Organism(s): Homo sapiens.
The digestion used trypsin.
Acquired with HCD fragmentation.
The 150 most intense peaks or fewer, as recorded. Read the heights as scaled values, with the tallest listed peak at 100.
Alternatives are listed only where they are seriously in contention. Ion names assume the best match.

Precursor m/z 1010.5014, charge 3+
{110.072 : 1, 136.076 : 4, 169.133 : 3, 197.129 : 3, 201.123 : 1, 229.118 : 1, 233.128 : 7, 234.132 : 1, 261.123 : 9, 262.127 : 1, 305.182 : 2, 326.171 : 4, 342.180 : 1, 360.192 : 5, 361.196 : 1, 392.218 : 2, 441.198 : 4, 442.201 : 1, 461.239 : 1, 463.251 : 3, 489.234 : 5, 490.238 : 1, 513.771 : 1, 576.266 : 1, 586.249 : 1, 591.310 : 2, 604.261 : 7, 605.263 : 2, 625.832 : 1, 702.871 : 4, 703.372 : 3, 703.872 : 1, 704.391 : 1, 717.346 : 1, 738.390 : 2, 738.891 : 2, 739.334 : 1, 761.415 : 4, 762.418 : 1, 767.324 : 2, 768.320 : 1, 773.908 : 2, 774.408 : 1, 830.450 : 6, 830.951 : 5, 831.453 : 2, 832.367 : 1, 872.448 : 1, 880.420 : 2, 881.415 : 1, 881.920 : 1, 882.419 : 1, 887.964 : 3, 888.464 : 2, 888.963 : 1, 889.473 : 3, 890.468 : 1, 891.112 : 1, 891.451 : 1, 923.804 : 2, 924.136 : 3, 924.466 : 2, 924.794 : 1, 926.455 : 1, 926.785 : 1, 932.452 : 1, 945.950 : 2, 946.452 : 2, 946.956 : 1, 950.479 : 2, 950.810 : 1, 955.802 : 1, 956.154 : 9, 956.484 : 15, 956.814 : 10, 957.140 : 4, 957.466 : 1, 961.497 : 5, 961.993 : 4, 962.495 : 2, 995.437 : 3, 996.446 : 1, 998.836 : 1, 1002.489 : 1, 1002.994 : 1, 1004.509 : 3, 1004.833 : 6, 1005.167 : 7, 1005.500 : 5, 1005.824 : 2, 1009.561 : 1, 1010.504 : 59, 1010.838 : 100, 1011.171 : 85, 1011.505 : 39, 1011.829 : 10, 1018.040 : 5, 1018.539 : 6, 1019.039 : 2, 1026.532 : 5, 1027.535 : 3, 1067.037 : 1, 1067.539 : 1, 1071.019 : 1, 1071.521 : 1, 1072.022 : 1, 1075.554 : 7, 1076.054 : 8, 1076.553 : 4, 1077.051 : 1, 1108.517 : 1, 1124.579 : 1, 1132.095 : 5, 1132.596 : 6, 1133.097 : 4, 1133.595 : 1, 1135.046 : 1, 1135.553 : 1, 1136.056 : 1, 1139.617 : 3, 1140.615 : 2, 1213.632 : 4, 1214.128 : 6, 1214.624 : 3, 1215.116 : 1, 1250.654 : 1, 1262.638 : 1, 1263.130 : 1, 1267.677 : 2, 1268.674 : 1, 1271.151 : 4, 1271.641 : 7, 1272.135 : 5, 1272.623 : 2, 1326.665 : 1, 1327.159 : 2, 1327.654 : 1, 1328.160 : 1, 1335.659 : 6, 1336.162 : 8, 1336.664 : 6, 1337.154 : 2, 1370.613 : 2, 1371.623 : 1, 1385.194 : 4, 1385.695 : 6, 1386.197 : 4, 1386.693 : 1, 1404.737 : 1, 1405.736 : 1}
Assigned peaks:
110.07,immonium H
136.08,immonium Y
169.13,PV-28 internal
197.13,PV internal
201.12,y_2-17
229.12,VE internal
233.13,a_2
234.13,a_2+i
261.12,b_2
262.13,b_2+i
305.18,y_3
326.17,PVE internal
342.18,b_3-18
360.19,b_3
361.20,b_3+i
392.22,y_4
441.20,PVED internal
442.20,PVED internal+i
461.24,a_4
463.25,y_5
489.23,b_4
490.24,b_4+i
513.77,y_10(2+)
576.27,a_5
586.25,b_5-18
591.31,y_6
604.26,b_5
605.26,b_5+i
625.83,y_12-17(2+)
702.87,y_13(2+)
703.37,y_13(2+)+i
703.87,y_13(2+)+2i
704.39,y_7
717.35,PVEDYL internal
738.39,y_14(2+)
738.89,y_14(2+)+i
739.33,a_6
761.42,y_8
762.42,y_8+i
767.32,b_6
773.91,y_15(2+)
774.41,y_15(2+)+i
830.45,y_16(2+)
830.95,y_16(2+)+i
831.45,y_16(2+)+2i
872.45,y_9-17
887.96,y_17(2+)
888.46,y_17(2+)+i
888.96,y_17(2+)+2i
889.47,y_9
923.80,y_25(3+)
924.14,y_25(3+)+i
924.47,y_25(3+)+2i
924.79,y_25(3+)+3i
945.95,b_16(2+)
946.45,b_16(2+)+i
946.96,b_16(2+)+2i
956.15,y_26(3+)
956.48,y_26(3+)+i
956.81,y_26(3+)+2i
957.14,y_26(3+)+3i
961.50,y_18(2+)
961.99,y_18(2+)+i
962.50,y_18(2+)+2i
995.44,b_8
996.45,b_8+i
1002.49,b_17(2+)
1002.99,b_17(2+)+i
1004.51,parent-18(3+)
1010.50,parent(3+)
1010.84,parent(3+)+i
1011.17,parent(3+)+2i
1011.51,parent(3+)+3i
1018.04,y_19(2+)
1018.54,y_19(2+)+i
1019.04,y_19(2+)+2i
1026.53,y_10
1027.54,y_10+i
1071.02,b_18(2+)
1071.52,b_18(2+)+i
1072.02,b_18(2+)+2i
1075.55,y_20(2+)
1076.05,y_20(2+)+i
1076.55,y_20(2+)+2i
1077.05,y_20(2+)+3i
1108.52,b_9
1132.10,y_21(2+)
1132.60,y_21(2+)+i
1133.10,y_21(2+)+2i
1133.60,y_21(2+)+3i
1135.05,b_19(2+)
1135.55,b_19(2+)+i
1136.06,b_19(2+)+2i
1139.62,y_11
1140.62,y_11+i
1213.63,y_22(2+)
1214.13,y_22(2+)+i
1214.62,y_22(2+)+2i
1215.12,y_22(2+)+3i
1250.65,y_12-17
1262.64,y_23-17(2+)
1263.13,y_23-17(2+)+i
1267.68,y_12
1268.67,y_12+i
1271.15,y_23(2+)
1326.67,y_24-18(2+)
1327.16,y_24-18(2+)+i
1327.65,y_24-18(2+)+2i
1328.16,y_24-18(2+)+3i
1335.66,y_24(2+)
1336.16,y_24(2+)+i
1336.66,y_24(2+)+2i
1337.15,y_24(2+)+3i
1370.61,b_11
1371.62,b_11+i
1385.19,y_25(2+)
1385.70,y_25(2+)+i
1386.20,y_25(2+)+2i
1386.69,y_25(2+)+3i
1404.74,y_13
1405.74,y_13+i
First choice: YPVEDYLDLFDLAAHQIHQGLQASSAK, probability 0.99
Modified residues: none; Calculated monoisotopic mass: 3028.4931 Da; Intensity explained: 90%; Protein match: Carbohydrate sulfotransferase 15 (CHST15, Q7LFX5); Protein positions: 308-334; Stretches of unproven order: S25-K27